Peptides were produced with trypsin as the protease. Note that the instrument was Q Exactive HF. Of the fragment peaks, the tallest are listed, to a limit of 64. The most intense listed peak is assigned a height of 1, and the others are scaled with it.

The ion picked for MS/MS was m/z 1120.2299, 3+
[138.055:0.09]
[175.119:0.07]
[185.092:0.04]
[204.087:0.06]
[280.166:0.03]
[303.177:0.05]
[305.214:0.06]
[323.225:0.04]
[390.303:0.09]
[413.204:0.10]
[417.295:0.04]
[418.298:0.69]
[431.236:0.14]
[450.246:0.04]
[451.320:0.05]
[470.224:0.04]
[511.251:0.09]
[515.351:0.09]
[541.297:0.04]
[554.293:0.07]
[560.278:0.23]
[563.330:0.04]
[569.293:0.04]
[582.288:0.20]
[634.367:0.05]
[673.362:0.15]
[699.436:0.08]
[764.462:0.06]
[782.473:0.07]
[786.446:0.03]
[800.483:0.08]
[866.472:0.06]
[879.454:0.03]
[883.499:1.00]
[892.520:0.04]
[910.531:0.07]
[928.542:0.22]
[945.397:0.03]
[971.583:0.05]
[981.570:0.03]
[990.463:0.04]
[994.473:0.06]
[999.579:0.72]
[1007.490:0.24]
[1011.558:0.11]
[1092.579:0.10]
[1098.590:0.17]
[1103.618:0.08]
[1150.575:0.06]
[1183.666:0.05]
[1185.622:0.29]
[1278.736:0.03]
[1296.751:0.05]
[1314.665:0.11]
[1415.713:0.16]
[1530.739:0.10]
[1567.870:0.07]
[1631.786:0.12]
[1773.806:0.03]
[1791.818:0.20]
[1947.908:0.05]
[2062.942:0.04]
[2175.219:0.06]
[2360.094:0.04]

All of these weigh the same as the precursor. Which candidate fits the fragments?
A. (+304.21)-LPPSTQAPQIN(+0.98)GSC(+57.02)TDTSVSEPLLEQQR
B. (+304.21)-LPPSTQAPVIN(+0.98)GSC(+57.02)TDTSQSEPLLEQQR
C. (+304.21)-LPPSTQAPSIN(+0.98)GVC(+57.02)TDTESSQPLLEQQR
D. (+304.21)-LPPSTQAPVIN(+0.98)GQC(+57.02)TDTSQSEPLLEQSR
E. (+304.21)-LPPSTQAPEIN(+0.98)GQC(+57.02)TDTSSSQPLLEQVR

Candidate C: (+304.21)-LPPSTQAPSIN(+0.98)GVC(+57.02)TDTESSQPLLEQQR.

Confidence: confident, 98%
Assigned peaks: 883.499 [y(7)], 999.579 [b(7)], 418.298 [b(1)], 1185.622 [y(10)], 560.278 [y(4)], 928.542 [b(6)], 1791.818 [y(15)], 582.288 [internal-PPSTQA], 1098.590 [y(9)], 1415.713 [y(12)], 673.362 [y(5)], 431.236 [y(3)], 1631.786 [y(14)], 1314.665 [y(11)], 1011.558 [y(8)], 1530.739 [y(13)], 413.204 [internal-PSIN(+0.98)], 390.303 [a(1)], 515.351 [b(2)], 511.251 [internal-PPSTQ], 800.483 [b(5)], 699.436 [b(4)], 175.119 [y(1)], 782.473 [b(5)-H2O], 1567.870 [b(13)], 910.531 [b(6)-H2O], 305.214 [cleaved tag], 866.472 [y(7)-NH3], 303.177 [y(2)], 1947.908 [y(17)], 1296.751 [b(10)], 1183.666 [b(9)], 971.583 [a(7)], 470.224 [internal-PSIN(+0.98)G], 569.293 [internal-PSIN(+0.98)GV], 2360.094 [y(21)], 185.092 [internal-PS], 2062.942 [y(18)], 1773.806 [y(15)-H2O], 1278.736 [b(10)-H2O], 786.446 [y(6)], 981.570 [b(7)-H2O]